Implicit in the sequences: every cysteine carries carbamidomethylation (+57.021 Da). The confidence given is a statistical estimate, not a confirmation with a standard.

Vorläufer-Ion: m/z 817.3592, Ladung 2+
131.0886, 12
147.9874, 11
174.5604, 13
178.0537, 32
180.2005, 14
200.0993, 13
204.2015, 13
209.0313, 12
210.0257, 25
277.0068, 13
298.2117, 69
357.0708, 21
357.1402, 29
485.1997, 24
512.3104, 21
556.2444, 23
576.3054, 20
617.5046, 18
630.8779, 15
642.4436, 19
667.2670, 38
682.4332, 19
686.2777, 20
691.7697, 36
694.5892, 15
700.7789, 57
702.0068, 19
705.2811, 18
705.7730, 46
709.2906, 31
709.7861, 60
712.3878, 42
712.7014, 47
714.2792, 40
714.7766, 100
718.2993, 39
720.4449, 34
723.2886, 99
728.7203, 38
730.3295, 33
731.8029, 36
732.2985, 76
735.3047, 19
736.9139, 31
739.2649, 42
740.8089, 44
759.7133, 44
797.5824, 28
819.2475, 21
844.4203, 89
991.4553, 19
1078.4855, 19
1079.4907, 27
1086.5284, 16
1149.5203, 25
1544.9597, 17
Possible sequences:
#1 (+26)-NTDQASM(ox)PDNTAAQK: very low, 35%
Neutral mass: 1632.704 Da
Interpreted peaks:
| m/z | ion |
|---|---|
| 844.42 | y8 |
| 991.46 | y9 |
| 1078.49 | y10 |
| 1149.52 | y11 |
| 357.14 | b3 |
| 485.20 | b4 |
| 556.24 | b5 |
| 730.33 | y7-NH3 |

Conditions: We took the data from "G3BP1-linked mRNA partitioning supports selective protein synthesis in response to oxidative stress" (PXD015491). The origin of the sample is Homo sapiens. Experimental condition: strain: PC-3; material: cells; extract: streptavidin pull-down of APEX-biotinylated proteins; silac mix: light empty-vector APEX control and heavy APEX-G3BP1. The proteins underwent trypsin digestion. Data were collected with HCD fragmentation on Orbitrap Fusion Lumos.